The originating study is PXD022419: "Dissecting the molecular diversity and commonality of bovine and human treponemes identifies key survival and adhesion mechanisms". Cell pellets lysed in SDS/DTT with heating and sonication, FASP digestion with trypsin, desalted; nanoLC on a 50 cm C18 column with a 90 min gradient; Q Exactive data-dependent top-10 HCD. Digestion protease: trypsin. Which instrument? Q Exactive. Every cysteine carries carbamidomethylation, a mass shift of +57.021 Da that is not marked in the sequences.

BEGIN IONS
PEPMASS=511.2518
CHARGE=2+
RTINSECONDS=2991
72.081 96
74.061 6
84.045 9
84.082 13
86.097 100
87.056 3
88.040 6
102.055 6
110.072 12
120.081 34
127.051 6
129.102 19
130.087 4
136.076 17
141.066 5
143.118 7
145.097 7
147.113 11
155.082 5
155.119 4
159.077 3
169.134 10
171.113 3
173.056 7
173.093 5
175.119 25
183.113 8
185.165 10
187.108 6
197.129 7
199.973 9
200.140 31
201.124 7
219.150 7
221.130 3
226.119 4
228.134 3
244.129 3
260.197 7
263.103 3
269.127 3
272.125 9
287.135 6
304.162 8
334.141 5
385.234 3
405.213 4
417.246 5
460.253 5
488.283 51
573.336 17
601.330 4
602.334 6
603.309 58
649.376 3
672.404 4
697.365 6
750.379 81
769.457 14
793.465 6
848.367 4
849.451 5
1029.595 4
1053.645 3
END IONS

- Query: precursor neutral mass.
  1020.489 Da. Working: subtract the proton mass 1.00728 from the m/z, then multiply by 2.

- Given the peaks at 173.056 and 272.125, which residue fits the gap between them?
  Between the peaks lies a gap of 99.069, matching valine (V), for which the residue mass is 99.068.

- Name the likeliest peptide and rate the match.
  * GDVFDAIER | 0.99

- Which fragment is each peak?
  86.097 = L/I immonium; 72.081 = V immonium; 750.379 = y6; 603.309 = y5; 488.283 = y4; 120.081 = F immonium; 175.119 = y1; 272.125 = b3; 84.045 = E-H2O immonium; 304.162 = y2; 173.056 = b2; 88.040 = D immonium; 287.135 = y2-NH3; 102.055 = E immonium; 417.246 = y3; 849.451 = y7; 334.141 = int FDA; 263.103 = int FD; 244.129 = a3

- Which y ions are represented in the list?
  y1, y2, y3, y4, y5, y6 and y7.

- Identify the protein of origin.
  ABC transporter ATP-binding protein (FUT82_14280, A0A0B7GWR6, Treponema phagedenis), residues 96 to 104.

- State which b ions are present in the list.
  b2 and b3.